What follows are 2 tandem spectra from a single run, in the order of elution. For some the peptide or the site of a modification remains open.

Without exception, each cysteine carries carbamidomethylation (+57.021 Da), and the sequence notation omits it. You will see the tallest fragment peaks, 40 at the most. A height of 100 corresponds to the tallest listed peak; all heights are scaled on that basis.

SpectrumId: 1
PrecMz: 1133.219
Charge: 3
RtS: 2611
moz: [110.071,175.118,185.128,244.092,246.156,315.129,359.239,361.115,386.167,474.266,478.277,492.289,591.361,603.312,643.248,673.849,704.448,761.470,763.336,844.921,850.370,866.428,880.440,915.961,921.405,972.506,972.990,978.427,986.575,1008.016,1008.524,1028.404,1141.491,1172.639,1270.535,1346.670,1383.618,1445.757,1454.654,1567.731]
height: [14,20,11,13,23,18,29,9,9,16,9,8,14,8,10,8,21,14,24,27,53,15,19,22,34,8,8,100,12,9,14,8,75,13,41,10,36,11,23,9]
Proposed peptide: (carb)-VLGAHILGPGAGEMVNEAALALEYGASCEDIAR, probability 99%
Explained intensity: 82%
Backbone bonds with an ion: 18 of 32
Assigned peaks:
110.071	imm H
175.118	y1
185.128	int(AL)
244.092	int(NE)
246.156	y2
315.129	int(NEA)
359.239	y3
386.167	int(NEAA)
474.266	y4
603.312	y5
673.849	b14(2+)
763.336	y6
844.921	b17(2+)
850.370	y7
880.440	b18(2+)
915.961	b19(2+)
921.405	y8
972.506	b20(2+)
978.427	y9
1008.016	b21(2+)
1008.524	b21(2+)+i
1141.491	y10
1270.535	y11
1383.618	y12
1445.757	b15
1454.654	y13
1567.731	y14

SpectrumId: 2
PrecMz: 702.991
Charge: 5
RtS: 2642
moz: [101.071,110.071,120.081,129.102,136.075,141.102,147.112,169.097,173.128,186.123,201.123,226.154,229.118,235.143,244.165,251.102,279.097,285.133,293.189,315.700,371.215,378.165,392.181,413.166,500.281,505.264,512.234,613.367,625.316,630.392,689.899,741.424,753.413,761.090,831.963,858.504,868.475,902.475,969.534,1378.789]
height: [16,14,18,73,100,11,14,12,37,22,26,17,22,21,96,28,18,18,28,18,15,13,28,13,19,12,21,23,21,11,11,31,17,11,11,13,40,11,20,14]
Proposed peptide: (carb)-SLKKLQLDYVDLYLLHFPMALKPGETPLPK, probability 60% or anything else, probability 40%
Assigned peaks:
101.071	imm Q
110.071	imm H
120.081	imm F
129.102	y1-H2O
136.075	imm Y
147.112	y1
244.165	y2
371.215	y7(2+)
689.899	y13(2+)
741.424	y7
831.963	y15(2+)
868.475	b14(2+)
1378.789	y13

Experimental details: The material is from Homo sapiens. Experimental condition: run type: fraction series; strain: MHCC97H; material: cells; health: hepatocellular carcinoma; method: Q Exactive, data-dependent LC-MS/MS. Fragmentation method: HCD.